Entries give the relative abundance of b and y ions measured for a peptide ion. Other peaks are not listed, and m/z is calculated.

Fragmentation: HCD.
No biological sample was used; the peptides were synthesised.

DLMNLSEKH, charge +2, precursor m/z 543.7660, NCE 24
156.077 98 y1
229.118 86 b2
284.172 18 y2
360.159 16 b3
364.190 8 y6^2
413.214 6 y3
429.711 100 y7^2
474.202 20 b4
486.253 42 y8^2
500.246 48 y4
587.286 22 b5
613.330 26 y5
674.318 6 b6
727.373 68 y6
858.414 64 y7

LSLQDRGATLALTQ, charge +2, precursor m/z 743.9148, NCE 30
147.076 100 y1
201.123 13 b2
248.124 47 y2
361.208 4 y3
471.754 10 b9^2
528.296 10 b10^2
563.814 15 b11^2
670.880 13 b13^2
713.394 9 b6
841.453 9 b8
942.500 16 b9
1055.584 19 b10
1126.621 45 b11
1239.706 40 b12
1340.753 16 b13

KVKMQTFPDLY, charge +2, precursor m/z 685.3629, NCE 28
182.081 43 y1
228.171 11 b2
295.165 51 y2
356.266 12 b3
410.192 3 y3
432.244 10 b7^2
480.770 5 b8^2
487.306 7 b4
507.245 98 y4
538.284 100 b9^2
594.826 64 b10^2
615.365 13 b5
654.313 14 y5
716.412 13 b6
755.361 2 y6
863.481 81 b7
883.420 2 y7
960.534 3 b8
1014.460 2 y8
1075.560 34 b9
1142.555 9 y9
1188.645 13 b10
1241.623 3 y10

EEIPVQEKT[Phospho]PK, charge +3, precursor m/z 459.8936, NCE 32
147.113 36 y1
244.166 76 y2
259.092 23 b2
405.691 4 y6^2
425.180 4 y3
455.226 10 y7^2
469.229 7 b4
503.752 100 y8^2
553.275 11 y4
560.294 10 y9^2
682.317 17 y5
810.376 20 y6
909.444 18 y7
1006.497 7 y8

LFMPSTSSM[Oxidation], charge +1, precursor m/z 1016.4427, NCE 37
166.053 64 y1
253.085 82 y2
261.160 100 b2
340.117 29 y3
392.200 3 b3
441.165 15 y4
528.197 5 y5
625.250 40 y6
756.290 4 y7

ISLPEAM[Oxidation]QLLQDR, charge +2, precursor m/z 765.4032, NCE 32
175.119 12 y1
201.123 14 b2
290.146 7 y2
418.204 14 y3
460.237 1 y7^2
495.755 2 y8^2
531.289 19 y4
608.803 100 y10^2
644.373 12 y5
665.345 11 y11^2
772.431 14 y6
919.467 9 y7
990.504 18 y8
1119.546 10 y9
1216.599 33 y10
1329.683 1 y11
1416.715 2 y12

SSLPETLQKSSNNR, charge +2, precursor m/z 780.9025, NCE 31
175.071 4 b2
175.119 2 y1
288.155 2 b3
289.162 1 y2
385.208 1 b4
403.205 1 y3
490.237 5 y4
524.281 8 y9^2
577.269 15 y5
588.802 2 y10^2
615.298 1 b6
637.328 100 y11^2
693.870 12 y12^2
705.364 14 y6
737.386 2 y13^2
833.422 15 y7
946.506 9 y8
1047.554 9 y9
1176.597 5 y10
1273.650 23 y11

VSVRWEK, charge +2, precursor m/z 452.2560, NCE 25
147.113 47 y1
187.108 68 b2
276.155 2 y2
359.206 11 y5^2
379.203 6 b6^2
402.722 62 y6^2
442.277 10 b4
462.235 6 y3
618.336 15 y4
628.357 12 b5
717.404 52 y5
757.399 91 b6
804.436 100 y6